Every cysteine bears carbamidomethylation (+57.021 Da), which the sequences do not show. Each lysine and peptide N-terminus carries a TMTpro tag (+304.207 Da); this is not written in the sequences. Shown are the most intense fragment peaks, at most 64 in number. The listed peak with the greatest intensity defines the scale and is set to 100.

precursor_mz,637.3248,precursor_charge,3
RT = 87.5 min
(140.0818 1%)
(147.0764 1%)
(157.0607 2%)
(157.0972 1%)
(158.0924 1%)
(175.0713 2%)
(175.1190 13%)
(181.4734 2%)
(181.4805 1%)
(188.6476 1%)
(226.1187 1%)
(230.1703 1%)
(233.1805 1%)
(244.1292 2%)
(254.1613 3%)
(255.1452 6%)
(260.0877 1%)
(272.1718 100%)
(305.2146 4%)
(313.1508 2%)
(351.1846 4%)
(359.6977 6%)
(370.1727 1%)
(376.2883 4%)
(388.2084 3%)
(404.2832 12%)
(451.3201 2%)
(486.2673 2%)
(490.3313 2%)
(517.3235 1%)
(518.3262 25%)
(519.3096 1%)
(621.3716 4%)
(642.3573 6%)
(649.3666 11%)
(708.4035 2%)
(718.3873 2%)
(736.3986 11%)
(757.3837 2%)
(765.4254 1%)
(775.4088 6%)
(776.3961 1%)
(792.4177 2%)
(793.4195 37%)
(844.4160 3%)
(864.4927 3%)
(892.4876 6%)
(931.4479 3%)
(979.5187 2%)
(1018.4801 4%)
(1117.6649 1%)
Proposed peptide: VNMSGVSSSN[Deamidated]GVVDPR
Confidence: high, 99%
Could also be: n/a
Theoretical neutral mass: 1908.9536 Da; Share of listed intensity explained: 90%; Bond coverage: 13 of 15; Precursor neutral mass: 1908.953 Da
Peak labels: 147.0764 = int(SS-CO), 157.0607 = int(SS-H2O), 157.0972 = int(GV), 158.0924 = y1-NH3, 175.0713 = int(SS), 175.1190 = y1, 226.1187 = int(SGV-H2O), 244.1292 = int(SGV), 254.1613 = y2-H2O, 255.1452 = y2-NH3, 260.0877 = int(SN[Deamidated]G), 272.1718 = y2, 305.2146 = tag ion, 370.1727 = y3-NH3, 376.2883 = a1, 404.2832 = b1, 486.2673 = y4, 490.3313 = a2, 518.3262 = b2, 621.3716 = a3, 642.3573 = y6, 649.3666 = b3, 708.4035 = a4, 718.3873 = b4-H2O, 736.3986 = b4, 757.3837 = y7, 765.4254 = a5, 775.4088 = b5-H2O, 776.3961 = b5-NH3, 793.4195 = b5, 844.4160 = y8, 864.4927 = a6, 892.4876 = b6, 931.4479 = y9, 979.5187 = b7, 1018.4801 = y10

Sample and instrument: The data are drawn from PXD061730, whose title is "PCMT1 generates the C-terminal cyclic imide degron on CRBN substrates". Species in the dataset: Homo sapiens and Mus musculus. Sample details: run type: fraction series; material: hippocampus; tmt channels: wild type and Crbn knockout mice (4 each); fraction: 7. The digest was prepared with trypsin. For these measurements the instrument was Orbitrap Eclipse and fragmentation was done by HCD.